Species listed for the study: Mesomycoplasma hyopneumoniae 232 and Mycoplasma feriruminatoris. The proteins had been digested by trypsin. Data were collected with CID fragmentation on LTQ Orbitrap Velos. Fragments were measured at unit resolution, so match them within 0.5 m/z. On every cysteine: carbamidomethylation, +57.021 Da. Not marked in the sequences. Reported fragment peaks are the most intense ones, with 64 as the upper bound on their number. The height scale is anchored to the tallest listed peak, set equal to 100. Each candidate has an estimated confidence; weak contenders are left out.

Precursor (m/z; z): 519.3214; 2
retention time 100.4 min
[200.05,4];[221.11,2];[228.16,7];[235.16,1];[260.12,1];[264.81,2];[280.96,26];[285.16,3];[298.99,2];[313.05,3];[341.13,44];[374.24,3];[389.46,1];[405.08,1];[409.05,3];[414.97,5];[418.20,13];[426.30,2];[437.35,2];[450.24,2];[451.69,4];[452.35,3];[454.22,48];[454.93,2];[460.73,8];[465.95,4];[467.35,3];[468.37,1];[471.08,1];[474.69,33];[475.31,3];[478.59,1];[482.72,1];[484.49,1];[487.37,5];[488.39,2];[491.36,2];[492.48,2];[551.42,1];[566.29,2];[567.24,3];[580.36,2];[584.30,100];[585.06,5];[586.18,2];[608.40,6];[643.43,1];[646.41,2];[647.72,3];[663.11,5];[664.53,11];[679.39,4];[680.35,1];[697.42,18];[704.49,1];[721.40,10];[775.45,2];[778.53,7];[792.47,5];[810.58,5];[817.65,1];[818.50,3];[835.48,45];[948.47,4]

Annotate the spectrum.
- y4, 374.24
- y5 +I, 487.37
- y6 +P, 584.30
- y7 +L, 697.42
- y8 +I, 810.58
- b2 +NL, 228.16
- b3 +I, 341.13
- b4 +L, 454.22
- b6 +PI, 664.53
- b7 +N, 778.53
- b8 +G, 835.48
- b9 +L, 948.47
- y6-NH3, 567.24
- y7-H2O, 679.39
- y8-H2O, 792.47
- b8-NH3, 818.50
- a2, 200.05
- a4, 426.30
- y5 13C, 488.39

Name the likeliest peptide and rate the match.
  NLILPINGLA 99%

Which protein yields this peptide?
P110 membrane protein (p110, Q600G1, Mesomycoplasma hyopneumoniae), residues 409 to 418.

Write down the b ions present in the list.
b2, b3, b4, b6, b7, b8 and b9.

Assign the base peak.
You are looking at y6 at m/z 584.30, which corresponds to the last 6 residues (PINGLA), charge 1+.